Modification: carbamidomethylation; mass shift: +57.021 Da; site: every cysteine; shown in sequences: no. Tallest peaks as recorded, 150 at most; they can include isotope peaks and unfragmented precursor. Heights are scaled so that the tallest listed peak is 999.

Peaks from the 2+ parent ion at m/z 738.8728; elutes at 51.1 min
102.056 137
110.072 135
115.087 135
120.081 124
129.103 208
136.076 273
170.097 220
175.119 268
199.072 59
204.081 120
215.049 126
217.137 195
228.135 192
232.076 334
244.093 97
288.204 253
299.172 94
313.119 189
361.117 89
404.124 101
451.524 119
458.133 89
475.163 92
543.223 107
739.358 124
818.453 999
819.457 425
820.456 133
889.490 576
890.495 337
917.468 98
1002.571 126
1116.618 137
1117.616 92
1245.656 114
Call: ACENLAPFNTALR
Estimated probability: 0.99
Lower-ranked matches: none
Modifications: only the fixed ones | Formula: C63H101N19O20S | Error: +8.1 ppm | Cleavages seen: 7 of 12 | From protein: Aminoacyl tRNA synthase complex-interacting multifunctional protein 2 (AIMP2, F7D5D9) | Position in protein: 304-316 | Measured neutral mass: 1475.731 Da | Order not shown by the fragments: A1-C2, P7-A11
Ions assigned:
102.056: imm(E)
120.081: imm(F)
175.119: y1+
204.081: a2+
228.135: internal NL
232.076: b2+
244.093: internal EN
288.204: y2+
299.172: internal NLA
361.117: b3+
404.124: internal CEN
458.133: b4-NH3+
475.163: b4+
818.453: y7+
819.457: y7+ isotope
820.456: y7+ 2nd isotope
889.490: y8+
890.495: y8+ isotope
1002.571: y9+
1116.618: y10+
1117.616: y10+ isotope
1245.656: y11+

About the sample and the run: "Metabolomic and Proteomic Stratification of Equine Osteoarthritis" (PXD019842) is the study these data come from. Sample: Equus caballus. The sample: material: synovial fluid; extract: ProteoMiner depleted. Digestion protease: trypsin. Source instrument: Q Exactive.